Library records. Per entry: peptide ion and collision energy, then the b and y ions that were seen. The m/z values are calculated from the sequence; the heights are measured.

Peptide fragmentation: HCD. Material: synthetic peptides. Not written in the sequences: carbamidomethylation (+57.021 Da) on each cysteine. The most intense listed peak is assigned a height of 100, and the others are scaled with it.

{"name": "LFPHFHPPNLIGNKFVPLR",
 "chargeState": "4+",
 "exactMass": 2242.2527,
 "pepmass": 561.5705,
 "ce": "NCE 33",
 "peak_mz": [175.119, 261.160, 385.256, 484.324, 488.961, 522.322, 587.319, 629.356, 631.393, 661.707, 684.411, 732.938, 801.467, 873.531, 875.002, 930.552],
 "intensity": [33.8, 19.8, 69.9, 53.6, 15.2, 9.9, 8.5, 31.0, 70.2, 71.1, 21.0, 100.0, 28.0, 9.7, 20.4, 26.3],
 "annotation": ["y1+", "b2+", "y3+", "y4+", "y13+++", "y9++", "b15+++", "y16+++", "y5+", "y17+++", "y12++", "y13++", "y14++", "y7+", "y15++", "y8+"]}

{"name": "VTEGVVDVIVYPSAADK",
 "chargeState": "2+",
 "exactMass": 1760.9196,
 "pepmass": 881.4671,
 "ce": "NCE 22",
 "peak_mz": [201.123, 262.140, 330.166, 333.177, 387.187, 404.214, 486.256, 491.246, 585.324, 588.299, 589.309, 638.843, 688.377, 700.351, 716.888, 751.362, 781.409, 799.420, 831.933, 850.430, 912.504, 963.515, 1011.572, 1062.583, 1174.635, 1177.610, 1271.688, 1276.678, 1375.747, 1429.757, 1432.768, 1500.794, 1561.811, 1615.821],
 "intensity": [8.9, 5.6, 3.7, 6.8, 29.5, 3.4, 67.2, 3.3, 34.8, 92.8, 14.0, 0.5, 0.4, 33.5, 0.9, 100.0, 27.9, 40.1, 5.1, 77.4, 34.8, 85.7, 27.3, 23.1, 14.5, 62.1, 0.3, 69.9, 4.2, 0.5, 9.9, 0.9, 3.5, 0.3],
 "annotation": ["b2+", "y2+", "b3+", "y3+", "b4+", "y4+", "b5+", "y5+", "b6+", "y6+", "y11++", "y12++", "y13++", "b7+", "y14++", "y7+", "y15++", "b8+", "y16++", "y8+", "b9+", "y9+", "b10+", "y10+", "b11+", "y11+", "b12+", "y12+", "y13+", "b14+", "y14+", "b15+", "y15+", "b16+"]}

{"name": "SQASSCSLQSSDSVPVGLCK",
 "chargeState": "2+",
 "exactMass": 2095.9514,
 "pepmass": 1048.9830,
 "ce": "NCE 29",
 "peak_mz": [216.098, 287.135, 307.143, 374.167, 420.228, 477.249, 673.370, 772.439, 821.346, 859.471, 949.404, 974.498, 1036.436, 1061.530, 1148.562, 1276.620, 1389.704, 1424.596, 1476.736, 1636.767, 1723.799],
 "intensity": [10.6, 6.8, 13.9, 2.3, 3.6, 20.7, 100.0, 1.5, 4.3, 5.0, 2.3, 5.8, 1.8, 7.3, 22.9, 11.1, 4.3, 1.4, 5.6, 1.5, 1.4],
 "annotation": ["b2+", "b3+", "y2+", "b4+", "y3+", "y4+", "y6+", "y7+", "b8+", "y8+", "b9+", "y9+", "b10+", "y10+", "y11+", "y12+", "y13+", "b14+", "y14+", "y15+", "y16+"]}

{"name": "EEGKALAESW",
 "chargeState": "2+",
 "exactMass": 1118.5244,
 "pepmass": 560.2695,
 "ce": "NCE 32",
 "peak_mz": [205.097, 259.092, 292.129, 421.172, 444.209, 492.209, 515.246, 628.330, 676.330, 699.367, 804.425, 828.410, 861.446, 915.442],
 "intensity": [100.0, 5.6, 93.9, 1.9, 2.2, 2.8, 5.8, 6.9, 1.3, 5.2, 1.6, 12.0, 15.4, 11.3],
 "annotation": ["y1+", "b2+", "y2+", "y3+", "b4+", "y4+", "b5+", "b6+", "y6+", "b7+", "y7+", "b8+", "y8+", "b9+"]}

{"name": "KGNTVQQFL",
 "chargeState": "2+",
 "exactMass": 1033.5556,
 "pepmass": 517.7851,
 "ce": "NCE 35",
 "peak_mz": [132.102, 186.124, 250.645, 279.170, 300.167, 314.674, 378.704, 401.214, 407.229, 452.238, 500.283, 628.341, 756.400, 903.468],
 "intensity": [68.6, 1.9, 15.8, 76.9, 9.1, 39.5, 8.4, 28.3, 2.8, 2.5, 94.1, 74.9, 100.0, 17.0],
 "annotation": ["y1+", "b2+", "b5++", "y2+", "b3+", "b6++", "b7++", "b4+", "y3+", "b8++", "b5+", "b6+", "b7+", "b8+"]}

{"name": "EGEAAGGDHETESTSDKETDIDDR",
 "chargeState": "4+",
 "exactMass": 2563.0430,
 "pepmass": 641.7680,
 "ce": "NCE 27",
 "peak_mz": [175.119, 187.071, 290.146, 316.114, 405.173, 496.238, 518.257, 553.752, 597.268, 626.605, 633.284, 647.792, 664.947, 683.954, 691.307, 702.961, 720.633, 726.640, 734.332, 750.319, 755.829, 793.334, 797.318, 806.353, 812.341, 863.374, 870.874, 1106.496, 1740.741],
 "intensity": [3.0, 2.9, 11.0, 2.3, 1.9, 2.6, 3.8, 1.3, 2.8, 3.3, 9.2, 3.1, 1.1, 9.6, 7.7, 100.0, 4.5, 60.2, 2.9, 29.8, 2.6, 5.1, 0.9, 2.9, 6.3, 4.0, 2.5, 0.8, 0.9],
 "annotation": ["y1+", "b2+", "y2+", "b3+", "y3+", "y8++", "y4+", "y9++", "y10++", "y16+++", "y5+", "y11++", "y17+++", "y18+++", "y12++", "y19+++", "b21+++", "y20+++", "y6+", "y21+++", "y13++", "y22+++", "b23+++", "y14++", "y23+++", "y7+", "y15++", "y9+", "y15+"]}

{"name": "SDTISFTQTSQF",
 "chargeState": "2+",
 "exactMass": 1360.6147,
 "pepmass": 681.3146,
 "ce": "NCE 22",
 "peak_mz": [166.086, 294.145, 304.114, 381.177, 417.198, 482.225, 504.230, 610.283, 651.298, 711.331, 945.431],
 "intensity": [55.2, 25.2, 60.1, 27.6, 27.3, 39.3, 54.4, 28.3, 22.1, 100.0, 74.4],
 "annotation": ["y1+", "y2+", "b3+", "y3+", "b4+", "y4+", "b5+", "y5+", "b6+", "y6+", "y8+"]}

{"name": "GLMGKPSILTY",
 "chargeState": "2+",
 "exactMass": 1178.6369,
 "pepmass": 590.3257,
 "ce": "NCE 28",
 "peak_mz": [171.113, 182.081, 283.129, 302.153, 359.175, 392.723, 396.213, 449.265, 487.270, 499.789, 505.273, 671.354, 693.382, 784.439, 821.477, 878.498, 897.523, 998.570, 1009.539],
 "intensity": [17.3, 59.3, 100.0, 6.0, 4.5, 2.4, 5.3, 1.9, 7.8, 13.6, 6.5, 5.0, 9.3, 51.6, 2.9, 31.2, 92.7, 29.2, 34.1],
 "annotation": ["b2+", "y1+", "y2+", "b3+", "b4+", "b8++", "y3+", "b9++", "b5+", "b10++", "y9++", "b7+", "y6+", "b8+", "y7+", "y8+", "b9+", "b10+", "y9+"]}